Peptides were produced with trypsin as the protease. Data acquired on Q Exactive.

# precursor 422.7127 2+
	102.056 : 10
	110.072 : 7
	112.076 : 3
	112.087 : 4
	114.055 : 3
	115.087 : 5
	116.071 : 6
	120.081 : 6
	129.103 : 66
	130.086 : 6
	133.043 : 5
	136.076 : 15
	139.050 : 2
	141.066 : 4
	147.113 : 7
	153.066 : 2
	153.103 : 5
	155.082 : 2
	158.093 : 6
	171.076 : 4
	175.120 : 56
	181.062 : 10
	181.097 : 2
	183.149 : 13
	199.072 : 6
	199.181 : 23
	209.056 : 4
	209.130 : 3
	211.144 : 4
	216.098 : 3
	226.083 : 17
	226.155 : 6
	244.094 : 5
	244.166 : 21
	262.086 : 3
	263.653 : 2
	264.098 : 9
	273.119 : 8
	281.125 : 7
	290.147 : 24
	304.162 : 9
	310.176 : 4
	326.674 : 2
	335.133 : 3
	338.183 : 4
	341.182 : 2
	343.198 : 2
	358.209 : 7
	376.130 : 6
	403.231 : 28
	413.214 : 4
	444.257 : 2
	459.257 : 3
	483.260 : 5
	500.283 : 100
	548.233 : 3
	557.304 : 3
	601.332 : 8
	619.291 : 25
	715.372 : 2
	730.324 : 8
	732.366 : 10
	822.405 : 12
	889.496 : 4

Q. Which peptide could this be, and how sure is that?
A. ENTPIDR 0.99

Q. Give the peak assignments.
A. y1 175.120 | y2 290.147 | y3 403.231 | y4 500.283 | y5 601.332 | y6 715.372 | b2 244.094 | y1-NH3 158.093 | y2-NH3 273.119 | y4-NH3 483.260 | b2-H2O 226.083 | a1 102.056 | a2 216.098 | int(PI-CO) 183.149 | int(PI) 211.144 | immonium R-NH3 112.087

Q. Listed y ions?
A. y1, y2, y3, y4, y5 and y6.

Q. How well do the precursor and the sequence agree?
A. The expected m/z is 422.7116, making the error +2.6 ppm.